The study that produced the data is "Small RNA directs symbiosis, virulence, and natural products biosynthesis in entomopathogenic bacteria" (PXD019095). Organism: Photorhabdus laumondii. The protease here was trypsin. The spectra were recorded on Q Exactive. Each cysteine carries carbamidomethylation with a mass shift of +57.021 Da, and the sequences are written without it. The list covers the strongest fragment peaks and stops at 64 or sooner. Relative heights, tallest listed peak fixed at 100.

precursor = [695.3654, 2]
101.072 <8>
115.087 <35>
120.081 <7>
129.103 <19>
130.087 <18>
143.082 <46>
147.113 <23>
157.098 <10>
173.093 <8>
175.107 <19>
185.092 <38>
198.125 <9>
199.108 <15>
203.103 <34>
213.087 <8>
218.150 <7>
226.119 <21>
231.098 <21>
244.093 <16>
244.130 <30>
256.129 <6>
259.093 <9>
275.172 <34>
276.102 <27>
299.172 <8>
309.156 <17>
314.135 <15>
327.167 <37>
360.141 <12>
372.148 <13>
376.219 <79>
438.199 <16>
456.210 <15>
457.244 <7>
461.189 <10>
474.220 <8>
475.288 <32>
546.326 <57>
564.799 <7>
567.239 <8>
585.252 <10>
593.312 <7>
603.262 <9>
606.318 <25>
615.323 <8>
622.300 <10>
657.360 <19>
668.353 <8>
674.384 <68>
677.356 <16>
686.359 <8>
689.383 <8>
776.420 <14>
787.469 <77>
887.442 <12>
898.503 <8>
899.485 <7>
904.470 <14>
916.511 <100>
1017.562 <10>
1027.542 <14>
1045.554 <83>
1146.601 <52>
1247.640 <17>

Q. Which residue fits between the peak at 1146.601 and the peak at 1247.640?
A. Subtraction gives 101.039, which matches the residue mass of threonine (T) (101.048).

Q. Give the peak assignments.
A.
147.113: y1 +K
218.150: y2 +A
275.172: y3 +G
376.219: y4 +T
475.288: y5 +V
546.326: y6 +A
674.384: y7 +Q
787.469: y8 +L
916.511: y9 +E
1045.554: y10 +E
1146.601: y11 +T
1247.640: y12 +T
143.082: b2 +AA
244.130: b3 +T
474.220: b5 +TE
603.262: b6 +E
129.103: y1-H2O
130.087: y1-NH3
657.360: y7-NH3
898.503: y9-H2O
899.485: y9-NH3
1027.542: y10-H2O
564.799: y11-H2O++
615.323: y12-H2O++
226.119: b3-H2O
327.167: b4-H2O
456.210: b5-H2O
585.252: b6-H2O
115.087: a2
686.359: parent-H2O++
173.093: int. AT
175.107: int. TT-CO
185.092: int. TT-H2O
203.103: int. TT
213.087: int. TE-H2O
231.098: int. TE
259.093: int. EE
299.172: int. QAV
360.141: int. TEE
461.189: int. TTEE
101.072: imm Q

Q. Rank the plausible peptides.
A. AATTEELQAVTGAK
Chance of being right: 99%